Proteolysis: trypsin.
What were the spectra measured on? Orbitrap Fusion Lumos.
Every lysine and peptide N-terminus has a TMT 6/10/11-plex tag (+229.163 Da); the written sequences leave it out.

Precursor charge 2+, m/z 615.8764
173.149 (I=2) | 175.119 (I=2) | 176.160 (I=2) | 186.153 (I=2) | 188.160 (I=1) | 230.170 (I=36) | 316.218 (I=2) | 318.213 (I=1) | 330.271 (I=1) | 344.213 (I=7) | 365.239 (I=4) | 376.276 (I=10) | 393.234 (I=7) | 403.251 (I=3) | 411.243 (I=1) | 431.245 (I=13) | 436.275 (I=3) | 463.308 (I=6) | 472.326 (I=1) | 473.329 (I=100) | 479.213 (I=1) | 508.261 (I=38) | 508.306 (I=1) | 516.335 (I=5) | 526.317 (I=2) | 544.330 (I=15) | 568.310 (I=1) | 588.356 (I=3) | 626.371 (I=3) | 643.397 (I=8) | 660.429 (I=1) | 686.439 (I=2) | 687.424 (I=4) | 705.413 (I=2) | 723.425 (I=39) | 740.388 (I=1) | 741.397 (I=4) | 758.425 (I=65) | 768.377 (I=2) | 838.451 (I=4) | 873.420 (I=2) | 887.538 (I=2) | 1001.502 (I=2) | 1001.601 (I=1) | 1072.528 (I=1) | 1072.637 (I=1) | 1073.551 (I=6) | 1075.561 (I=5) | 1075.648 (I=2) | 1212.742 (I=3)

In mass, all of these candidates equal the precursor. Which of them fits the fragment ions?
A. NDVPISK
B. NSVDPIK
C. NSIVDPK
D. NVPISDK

Choose C, NSIVDPK. Matching b and y ions: 4 for A, 4 for B, 10 for C and 3 for D.

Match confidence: 99%
Fragment matches:
230.170 tag ion
316.218 a1
344.213 b1
376.276 y1
403.251 a2
431.245 b2
473.329 y2
516.335 a3
526.317 b3-H2O
544.330 b3
588.356 y3
626.371 b4-NH3
643.397 b4
687.424 y4
741.397 b5-NH3
758.425 b5
838.451 b6-NH3
887.538 y6